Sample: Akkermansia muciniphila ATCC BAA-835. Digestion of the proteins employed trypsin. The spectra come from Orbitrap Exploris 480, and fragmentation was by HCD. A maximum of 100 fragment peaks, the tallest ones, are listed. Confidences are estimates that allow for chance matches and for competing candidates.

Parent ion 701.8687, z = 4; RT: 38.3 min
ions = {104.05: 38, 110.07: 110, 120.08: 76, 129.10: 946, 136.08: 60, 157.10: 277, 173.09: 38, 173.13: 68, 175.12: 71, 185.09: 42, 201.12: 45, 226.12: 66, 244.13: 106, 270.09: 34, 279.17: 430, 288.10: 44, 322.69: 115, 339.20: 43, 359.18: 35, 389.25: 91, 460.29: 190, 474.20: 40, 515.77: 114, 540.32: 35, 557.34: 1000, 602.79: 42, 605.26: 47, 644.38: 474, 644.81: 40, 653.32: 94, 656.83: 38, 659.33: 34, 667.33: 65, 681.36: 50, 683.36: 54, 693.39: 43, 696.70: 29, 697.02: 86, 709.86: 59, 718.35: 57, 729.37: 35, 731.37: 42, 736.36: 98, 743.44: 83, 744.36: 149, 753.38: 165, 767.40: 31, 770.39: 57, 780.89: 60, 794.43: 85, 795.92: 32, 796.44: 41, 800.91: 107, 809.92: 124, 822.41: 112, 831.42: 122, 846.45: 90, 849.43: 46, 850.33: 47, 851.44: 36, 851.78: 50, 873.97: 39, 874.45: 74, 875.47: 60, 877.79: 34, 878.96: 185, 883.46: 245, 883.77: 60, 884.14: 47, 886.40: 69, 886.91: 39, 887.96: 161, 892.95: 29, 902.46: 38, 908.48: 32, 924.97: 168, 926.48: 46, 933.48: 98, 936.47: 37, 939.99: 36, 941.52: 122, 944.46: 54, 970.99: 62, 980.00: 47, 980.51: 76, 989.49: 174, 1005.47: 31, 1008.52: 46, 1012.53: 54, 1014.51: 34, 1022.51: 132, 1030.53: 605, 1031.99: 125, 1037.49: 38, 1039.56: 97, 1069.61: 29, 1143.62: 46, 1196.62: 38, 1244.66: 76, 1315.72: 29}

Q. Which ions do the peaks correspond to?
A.
175.12: y1
389.25: y3
460.29: y4
557.34: y5
279.17: y5^2
644.38: y6
322.69: y6^2
743.44: y7
846.45: y8
933.48: y9
1030.53: y10
515.77: y10^2
1143.62: y11
1244.66: y12
883.46: y17^2
939.99: y18^2
1008.52: y19^2
729.37: y21^3
157.10: b2
244.13: b3
926.48: b9
1039.56: b10
780.89: b15^2
831.42: b16^2
887.96: b17^2
980.00: b19^2
540.32: y5-NH3
1012.53: y10-H2O
874.45: y17-H2O^2
226.12: b3-H2O
339.20: b4-H2O
908.48: b9-H2O
736.36: b14-H2O^2
822.41: b16-H2O^2
878.96: b17-H2O^2
970.99: b19-H2O^2
1022.51: b20-H2O^2
129.10: a2
173.09: int AT
173.13: int SL-CO
185.09: int PS
201.12: int SL
270.09: int PSC-H2O
288.10: int PSC
474.20: int PSCVS
110.07: imm. H
120.08: imm. F
980.51: b19^2+i

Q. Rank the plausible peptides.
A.
- GVSLFDGLHIPESHATLPSCVSPATIR (prob. 99%)